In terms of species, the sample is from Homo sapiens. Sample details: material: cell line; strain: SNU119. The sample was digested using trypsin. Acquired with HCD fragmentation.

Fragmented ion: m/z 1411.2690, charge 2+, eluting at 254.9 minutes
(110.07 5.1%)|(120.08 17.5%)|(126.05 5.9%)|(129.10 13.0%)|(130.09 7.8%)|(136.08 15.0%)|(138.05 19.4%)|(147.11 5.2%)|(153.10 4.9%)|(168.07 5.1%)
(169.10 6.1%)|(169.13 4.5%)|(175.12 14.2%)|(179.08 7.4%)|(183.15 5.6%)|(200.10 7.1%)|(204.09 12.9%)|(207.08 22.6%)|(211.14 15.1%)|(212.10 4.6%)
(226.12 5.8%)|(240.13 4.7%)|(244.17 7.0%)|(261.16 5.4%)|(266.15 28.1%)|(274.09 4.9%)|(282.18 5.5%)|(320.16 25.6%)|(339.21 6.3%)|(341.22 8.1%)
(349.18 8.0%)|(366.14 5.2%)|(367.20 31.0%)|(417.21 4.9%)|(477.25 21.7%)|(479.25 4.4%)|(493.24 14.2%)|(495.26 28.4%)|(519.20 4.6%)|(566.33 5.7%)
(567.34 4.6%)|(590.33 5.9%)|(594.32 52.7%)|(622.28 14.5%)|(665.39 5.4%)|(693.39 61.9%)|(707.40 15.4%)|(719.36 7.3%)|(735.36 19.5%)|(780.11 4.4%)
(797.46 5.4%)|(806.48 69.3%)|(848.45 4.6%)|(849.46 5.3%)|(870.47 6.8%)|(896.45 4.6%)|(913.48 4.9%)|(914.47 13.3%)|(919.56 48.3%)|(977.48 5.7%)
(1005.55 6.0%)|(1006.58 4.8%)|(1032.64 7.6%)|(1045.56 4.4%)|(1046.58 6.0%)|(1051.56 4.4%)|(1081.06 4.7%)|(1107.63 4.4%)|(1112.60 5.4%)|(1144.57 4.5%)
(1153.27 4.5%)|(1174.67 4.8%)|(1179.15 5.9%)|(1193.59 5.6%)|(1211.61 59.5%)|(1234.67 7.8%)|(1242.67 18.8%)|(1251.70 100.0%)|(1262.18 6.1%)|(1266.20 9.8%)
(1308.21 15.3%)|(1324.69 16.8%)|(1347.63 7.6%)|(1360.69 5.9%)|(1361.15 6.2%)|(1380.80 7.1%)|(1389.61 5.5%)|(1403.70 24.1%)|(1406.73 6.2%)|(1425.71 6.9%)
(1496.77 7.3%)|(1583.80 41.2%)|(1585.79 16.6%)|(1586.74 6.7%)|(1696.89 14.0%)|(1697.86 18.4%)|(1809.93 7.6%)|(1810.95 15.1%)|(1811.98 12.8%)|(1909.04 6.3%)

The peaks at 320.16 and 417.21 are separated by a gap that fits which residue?
The difference is 97.05, which corresponds to proline (P), residue mass 97.05.

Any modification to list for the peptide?
Yes, as follows: carbamylation on the N-terminus.

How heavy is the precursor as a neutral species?
Take the m/z, subtract 1.00728, multiply what remains by 2, and you get 2820.523 Da.

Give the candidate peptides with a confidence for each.
[Carbamyl]-YLPPATQVVLISATLPHEILEMTNK
How sure: 0.99

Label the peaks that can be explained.
147.11 [y1+] | 261.16 [y2+] | 493.24 [y4+] | 622.28 [y5+] | 735.36 [y6+] | 848.45 [y7+] | 1211.61 [y10+] | 1324.69 [y11+] | 1496.77 [y13+] | 1583.80 [y14+] | 1696.89 [y15+] | 1909.04 [y17+] | 1251.70 [y23++] | 1308.21 [y24++] | 207.08 [b1+] | 320.16 [b2+] | 417.21 [b3+] | 913.48 [b8+] | 129.10 [y1-H2O+] | 130.09 [y1-NH3+] | 1193.59 [y10-H2O+] | 1242.67 [y23-H2O++] | 896.45 [b8-NH3+] | 1107.63 [b10-H2O+] | 179.08 [a1+] | 266.15 [PPA internal] | 367.20 [PPAT internal] | 477.25 [LPHE internal] | 495.26 [PPATQ internal] | 590.33 [PHEIL internal] | 594.32 [PPATQV internal] | 110.07 [imm. H] | 136.08 [imm. Y]

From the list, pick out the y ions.
y1, y2, y4, y5, y6, y7, y10, y11, y13, y14, y15, y17, y23 and y24.

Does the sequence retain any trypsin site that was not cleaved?
None were missed.

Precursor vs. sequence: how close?
Using the theoretical m/z of 1411.2621, one obtains an error of +4.9 ppm.

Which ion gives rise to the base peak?
m/z 1251.70 represents y23++, namely the last 23 residues (PPATQVVLISATLPHEILEMTNK), charge 2+.